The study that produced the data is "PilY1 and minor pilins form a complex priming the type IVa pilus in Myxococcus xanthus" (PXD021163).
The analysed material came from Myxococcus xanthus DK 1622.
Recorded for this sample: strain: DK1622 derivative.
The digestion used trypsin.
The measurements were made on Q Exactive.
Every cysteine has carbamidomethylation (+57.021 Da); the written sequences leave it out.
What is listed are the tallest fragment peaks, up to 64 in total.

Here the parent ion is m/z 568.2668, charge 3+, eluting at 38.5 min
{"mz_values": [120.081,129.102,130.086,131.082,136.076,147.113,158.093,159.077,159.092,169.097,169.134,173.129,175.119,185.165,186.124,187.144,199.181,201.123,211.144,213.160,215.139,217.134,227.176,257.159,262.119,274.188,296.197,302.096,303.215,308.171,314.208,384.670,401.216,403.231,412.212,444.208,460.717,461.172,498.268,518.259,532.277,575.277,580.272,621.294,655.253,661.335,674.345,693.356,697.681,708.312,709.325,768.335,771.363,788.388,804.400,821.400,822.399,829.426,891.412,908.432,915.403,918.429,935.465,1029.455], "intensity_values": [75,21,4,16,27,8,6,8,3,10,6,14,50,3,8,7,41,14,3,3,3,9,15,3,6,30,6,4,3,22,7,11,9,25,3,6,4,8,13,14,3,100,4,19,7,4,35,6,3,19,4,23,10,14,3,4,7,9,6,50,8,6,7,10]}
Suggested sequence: IGHPSEM[Oxidation]FNVGDEVR (confidence 99%)
Calculated mass: 1701.7781 Da | Error: +0.3 ppm | Explained intensity: 55% | Backbone bonds with an ion: 10 of 14 | Protein: Small ribosomal subunit protein bS1 (rpsA, Q1D5U8) | Residues: 244-258 | Species: Myxococcus xanthus | Measured neutral mass: 1701.779 Da | Residues the ladder does not order: I1-H3, P4-E6
Ions assigned:
m/z 120.081: immonium F
m/z 158.093: y1-NH3+
m/z 175.119: y1+
m/z 257.159: y2-NH3+
m/z 262.119: int. FN
m/z 274.188: y2+
m/z 302.096: int. GDE
m/z 308.171: b3+
m/z 384.670: b7++
m/z 403.231: y3+
m/z 461.172: int. PSEM[Oxidation]
m/z 518.259: y4+
m/z 575.277: y5+
m/z 621.294: b6+
m/z 674.345: y6+
m/z 768.335: b7+
m/z 771.363: y7-NH3+
m/z 788.388: y7+
m/z 915.403: b8+
m/z 918.429: y8-NH3+
m/z 935.465: y8+
m/z 1029.455: b9+